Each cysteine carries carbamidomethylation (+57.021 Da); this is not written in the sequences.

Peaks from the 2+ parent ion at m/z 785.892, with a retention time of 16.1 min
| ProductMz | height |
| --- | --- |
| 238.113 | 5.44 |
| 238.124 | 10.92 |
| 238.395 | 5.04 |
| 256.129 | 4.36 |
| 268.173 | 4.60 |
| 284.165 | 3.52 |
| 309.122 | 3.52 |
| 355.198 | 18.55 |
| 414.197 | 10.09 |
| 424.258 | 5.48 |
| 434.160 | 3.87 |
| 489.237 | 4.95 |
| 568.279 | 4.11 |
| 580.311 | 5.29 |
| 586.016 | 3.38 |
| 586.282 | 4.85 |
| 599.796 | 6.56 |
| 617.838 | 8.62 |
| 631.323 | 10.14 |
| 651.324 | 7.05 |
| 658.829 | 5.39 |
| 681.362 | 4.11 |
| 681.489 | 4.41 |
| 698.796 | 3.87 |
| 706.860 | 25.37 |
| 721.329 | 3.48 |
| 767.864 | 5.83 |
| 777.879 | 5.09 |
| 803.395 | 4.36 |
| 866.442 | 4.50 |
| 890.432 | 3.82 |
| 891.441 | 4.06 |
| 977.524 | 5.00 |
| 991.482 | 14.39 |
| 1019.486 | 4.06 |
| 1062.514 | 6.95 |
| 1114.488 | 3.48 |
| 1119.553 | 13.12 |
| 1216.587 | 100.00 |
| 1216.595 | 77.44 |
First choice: ASPVPGATSTAAAAQDR (prob. 99%)
Mods: none; Elemental formula: C64H107N21O25; Share of listed intensity explained: 50%; Species: Chlamydomonas reinhardtii; Observed mass: 1569.769 Da; Order not fixed by the main ion series: A1-S2, T10-A11, A14-R17
Fragment assignments: 256.129 (b3) | 355.198 (b4) | 414.197 (int(PGATS)) | 489.237 (y4) | 580.311 (b7) | 599.796 (y13-H2O++) | 631.323 (y6) | 681.362 (b8) | 706.860 (y15++) | 803.395 (y8) | 890.432 (y9) | 891.441 (y9 isotope) | 991.482 (y10) | 1062.514 (y11) | 1119.553 (y12) | 1216.595 (y13)

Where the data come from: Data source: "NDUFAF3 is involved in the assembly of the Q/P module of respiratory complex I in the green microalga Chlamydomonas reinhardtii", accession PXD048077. The sample was sourced from Chlamydomonas reinhardtii. Sample details: material: purified mitochondria; extract: immunoprecipitation eluate. The protein sample was treated with trypsin for digestion. The mass spectrometer was Q Exactive.